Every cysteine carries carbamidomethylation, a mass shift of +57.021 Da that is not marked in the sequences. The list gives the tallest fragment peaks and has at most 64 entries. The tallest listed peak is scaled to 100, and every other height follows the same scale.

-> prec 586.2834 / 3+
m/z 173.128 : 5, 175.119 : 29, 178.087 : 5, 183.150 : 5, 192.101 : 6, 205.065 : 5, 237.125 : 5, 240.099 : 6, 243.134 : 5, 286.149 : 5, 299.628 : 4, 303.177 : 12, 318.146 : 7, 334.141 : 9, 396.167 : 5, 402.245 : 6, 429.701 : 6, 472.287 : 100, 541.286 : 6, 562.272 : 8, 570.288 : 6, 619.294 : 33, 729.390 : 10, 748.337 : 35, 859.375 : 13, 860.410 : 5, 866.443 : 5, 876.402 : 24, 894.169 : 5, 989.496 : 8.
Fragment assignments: y1 (175.119); y2 (303.177); y3 (402.245); y4 (562.272); y5 (619.294); y6 (748.337); y7 (876.402); y8 (989.496); y2-NH3 (286.149); y7-NH3 (859.375); y7-H2O++ (429.701); b3-H2O (334.141); int. M[Oxidation]G (205.065); int. M[Oxidation]GL (318.146)
Proposed peptide: YSTVM[Oxidation]GLLQEGCVQR
Confidence in the match: 99%
Theoretical neutral mass: 1755.8284 Da
Error: -0.0 ppm
Matched intensity: 52%
Bond coverage: 8 of 14
Protein: Cell division protein FtsA (ftsA, Q1LIN0)
Protein positions: 368-382
Protein's organism: Cupriavidus metallidurans
Stretches of unproven order: Y1-L7

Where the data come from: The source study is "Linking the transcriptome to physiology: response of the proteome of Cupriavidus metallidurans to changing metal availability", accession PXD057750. The sample originates from Cupriavidus metallidurans CH34. Conditions of this sample: medium: Tris-buffered mineral salt medium with sodium gluconate. Peptides were generated by digestion with trypsin. Mass spectrometer Orbitrap Exploris 480, fragmentation HCD.